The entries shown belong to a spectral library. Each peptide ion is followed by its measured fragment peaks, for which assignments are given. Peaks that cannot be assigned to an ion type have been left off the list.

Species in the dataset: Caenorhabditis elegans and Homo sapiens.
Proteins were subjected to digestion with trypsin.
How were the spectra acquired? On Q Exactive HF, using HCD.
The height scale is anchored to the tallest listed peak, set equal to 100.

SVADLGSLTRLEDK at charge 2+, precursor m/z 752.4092
<pre>
159.113 ... 100% (a2)
187.108 ... 82% (b2)
1018.555 ... 63% (y9)
373.172 ... 39% (b4)
1317.705 ... 27% (y12)
147.113 ... 25% (y1)
659.356 ... 24% (y12²⁺)
262.140 ... 23% (y2)
1131.640 ... 22% (y10)
566.324 ... 21% (y10²⁺)
129.103 ... 19% (y1-H2O)
300.155 ... 17% (internal ADL)
1246.663 ... 17% (y11)
258.145 ... 16% (b3)
130.087 ... 15% (y1-NH3)
961.536 ... 15% (y8)
201.124 ... 13% (internal SL)
143.118 ... 11% (internal VA-CO)
761.420 ... 10% (y6)
1242.669 ... 10% (b12)
623.837 ... 9% (y11²⁺)
171.113 ... 9% (internal VA)
874.498 ... 9% (y7)
1000.545 ... 9% (b10)
286.140 ... 9% (internal VAD)
355.161 ... 8% (b4-H2O)
229.118 ... 7% (internal DL)
187.073 ... 6% (internal AD)
1357.698 ... 6% (b13)
509.782 ... 5% (y9²⁺)
504.271 ... 4% (y4)
244.131 ... 4% (y2-H2O)
</pre>
Reliability: firm

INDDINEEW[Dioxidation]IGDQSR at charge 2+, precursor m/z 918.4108
<pre>
1265.540 ... 100% (y10)
562.258 ... 83% (y5)
458.188 ... 76% (b4)
390.209 ... 68% (y3)
345.104 ... 52% (internal NDD)
228.134 ... 48% (b2)
1022.457 ... 47% (y8)
1151.492 ... 43% (y9)
230.077 ... 38% (internal ND)
876.383 ... 37% (y7-NH3)
893.407 ... 27% (y7)
175.119 ... 27% (y1)
675.342 ... 25% (y6)
343.161 ... 22% (b3)
441.159 ... 20% (b4-NH3)
1378.617 ... 20% (y11)
262.151 ... 17% (y2)
1248.520 ... 16% (y10-NH3)
505.238 ... 15% (y4)
326.135 ... 14% (b3-NH3)
1493.636 ... 14% (y12)
244.094 ... 12% (internal NE)
200.139 ... 11% (a2)
373.185 ... 9% (y3-NH3)
201.124 ... 9% (internal DI-CO)
211.108 ... 9% (b2-NH3)
229.118 ... 9% (internal DI)
1133.485 ... 8% (y9-H2O)
430.195 ... 8% (a4)
344.147 ... 7% (internal DDI)
1004.437 ... 7% (y8-H2O)
440.178 ... 7% (b4-H2O)
591.204 ... 6% (internal NEEW[Dioxidation])
1247.531 ... 6% (y10-H2O)
814.354 ... 6% (b7)
668.296 ... 6% (b6-NH3)
</pre>
Reliability: good